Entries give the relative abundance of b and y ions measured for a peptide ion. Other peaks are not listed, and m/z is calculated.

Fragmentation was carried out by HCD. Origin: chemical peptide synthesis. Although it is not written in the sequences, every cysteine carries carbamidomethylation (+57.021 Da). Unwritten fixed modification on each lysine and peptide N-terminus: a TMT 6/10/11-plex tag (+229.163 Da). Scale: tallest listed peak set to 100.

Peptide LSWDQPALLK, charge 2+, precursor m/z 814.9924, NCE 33
343.254 43.0 = b1
376.276 50.0 = y1
385.771 1.0 = y5++
430.286 27.0 = b2
489.360 29.0 = y2
602.444 14.0 = y3
616.366 11.0 = b3
673.481 7.0 = y4
731.393 100.0 = b4
770.534 67.0 = y5
859.451 42.0 = b5
898.592 38.0 = y6
956.504 3.0 = b6
1013.619 11.0 = y7
1027.541 9.0 = b7
1140.625 11.0 = b8
1199.699 7.0 = y8
1253.709 7.0 = b9
1286.731 15.0 = y9

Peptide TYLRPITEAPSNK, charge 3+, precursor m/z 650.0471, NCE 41
331.218 31.7 = b1
337.705 13.4 = y4++
376.276 54.9 = y1
382.237 14.6 = b4++
430.763 2.4 = b5++
487.305 2.4 = b6++
490.319 32.9 = y2
494.281 56.1 = b2
537.829 4.9 = b7++
577.351 48.8 = y3
593.337 3.7 = y9++
602.350 37.8 = b8++
607.365 39.0 = b3
637.869 13.4 = b9++
674.403 100.0 = y4
686.395 6.1 = b10++
745.441 35.4 = y5
763.466 11.0 = b4
786.933 3.7 = b12++
809.462 6.1 = y12++
874.483 17.1 = y6
973.603 2.4 = b6
975.531 14.6 = y7
1088.615 4.9 = y8
1185.668 14.6 = y9
1203.693 23.2 = b8
1274.731 7.3 = b9

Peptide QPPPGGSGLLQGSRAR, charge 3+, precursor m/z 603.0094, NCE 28
175.119 10.5 = y1
246.156 2.3 = y2
337.688 2.3 = y6++
358.229 57.0 = b1
394.230 2.3 = y7++
455.282 2.3 = b2
546.311 3.5 = y5
628.347 5.8 = y13++
674.369 3.5 = y6
676.873 9.3 = y14++
725.400 100.0 = y15++
781.436 3.5 = b14++
816.955 7.0 = b15++
907.484 4.7 = b8
1020.568 3.5 = b9

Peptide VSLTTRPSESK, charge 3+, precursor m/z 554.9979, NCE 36
329.239 26.0 = b1
376.276 24.0 = y1
388.721 28.0 = y5++
416.271 16.0 = b2
444.279 57.0 = b6++
463.308 38.0 = y2
466.772 3.0 = y6++
517.296 5.0 = y7++
529.355 21.0 = b3
536.322 6.0 = b8++
567.819 6.0 = y8++
592.350 22.0 = y3
600.843 15.0 = b9++
624.361 9.0 = y9++
630.402 28.0 = b4
644.359 7.0 = b10++
667.878 57.0 = y10++
679.382 25.0 = y4
731.450 19.0 = b5
776.435 100.0 = y5
1334.748 4.0 = y10

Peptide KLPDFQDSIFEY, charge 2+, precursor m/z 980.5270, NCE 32
182.081 2.0 = y1
311.124 1.0 = y2
458.192 3.0 = y3
587.428 14.0 = b1
594.363 10.0 = b6++
651.877 73.0 = b7++
695.393 100.0 = b8++
700.512 15.0 = b2
751.935 47.0 = b9++
825.469 29.0 = b10++
889.990 24.0 = b11++
912.592 11.0 = b4
1059.660 4.0 = b5
1187.719 4.0 = b6
1302.746 7.0 = b7
1389.778 8.0 = b8
1502.862 4.0 = b9
1649.930 1.0 = b10

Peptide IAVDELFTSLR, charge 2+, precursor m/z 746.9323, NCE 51
175.119 93.0 = y1
288.203 13.0 = y2
343.254 77.0 = b1
375.235 11.0 = y3
414.291 65.0 = b2
476.283 7.0 = y4
513.360 24.0 = b3
623.351 4.0 = y5
628.387 100.0 = b4
736.435 6.0 = y6
757.429 53.0 = b5
865.478 7.0 = y7
870.513 7.0 = b6

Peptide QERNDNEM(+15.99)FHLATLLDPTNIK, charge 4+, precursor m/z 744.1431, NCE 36
120.081 6.2 = F immonium
376.276 87.5 = y1
401.255 25.0 = y5++
436.725 12.5 = b5++
489.360 31.2 = y2
516.235 50.0 = b10+++
553.930 25.0 = b11+++
577.609 37.5 = b12+++
603.403 50.0 = y3
611.291 25.0 = b13+++
631.785 12.5 = b8++
704.450 37.5 = y4
705.319 25.0 = b9++
714.437 6.2 = y11++
725.023 12.5 = b16+++
773.849 50.0 = b10++
801.503 100.0 = y5
830.391 12.5 = b11++
865.910 18.8 = b12++
872.442 12.5 = b5
916.530 31.2 = y6
1029.614 12.5 = y7
1087.031 18.8 = b16++

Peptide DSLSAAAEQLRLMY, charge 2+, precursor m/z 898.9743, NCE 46
182.081 7.0 = y1
313.122 7.0 = y2
345.197 98.0 = b1
426.206 1.0 = y3
432.229 100.0 = b2
545.313 47.0 = b3
582.307 8.0 = y4
583.305 2.0 = y10++
632.345 50.0 = b4
686.375 4.0 = b11++
695.391 7.0 = y5
703.382 65.0 = b5
774.419 54.0 = b6
823.449 10.0 = y6
845.457 28.0 = b7
952.492 1.0 = y7
974.499 16.0 = b8
1023.529 3.0 = y8
1094.566 2.0 = y9
1102.558 6.0 = b9
1165.603 3.0 = y10
1252.635 3.0 = y11
1365.719 2.0 = y12
1452.752 4.0 = y13

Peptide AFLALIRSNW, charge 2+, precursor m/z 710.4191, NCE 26
205.097 26.0 = y1
301.207 100.0 = b1
448.276 76.0 = b2
507.837 75.0 = b7++
561.360 66.0 = b3
562.273 32.0 = y4
608.374 71.0 = b9++
632.397 54.0 = b4
745.481 67.0 = b5
788.441 29.0 = y6
858.565 36.0 = b6
859.478 50.0 = y7
972.562 48.0 = y8
1119.631 53.0 = y9

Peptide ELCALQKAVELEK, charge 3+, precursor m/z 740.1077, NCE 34
359.213 52.0 = b1
376.276 97.0 = y1
472.297 22.0 = b2
505.318 44.0 = y2
618.402 55.0 = y3
632.328 25.0 = b3
637.908 37.0 = y7++
651.386 81.0 = b7++
686.905 97.0 = b8++
701.937 31.0 = y8++
703.365 29.0 = b4
736.439 97.0 = b9++
747.445 70.0 = y4
758.479 24.0 = y9++
793.998 25.0 = y10++
800.960 100.0 = b10++
816.449 27.0 = b5
846.513 35.0 = y5
857.502 26.0 = b11++
874.013 48.0 = y11++
917.551 43.0 = y6
922.024 29.0 = b12++
930.555 44.0 = y12++
944.507 19.0 = b6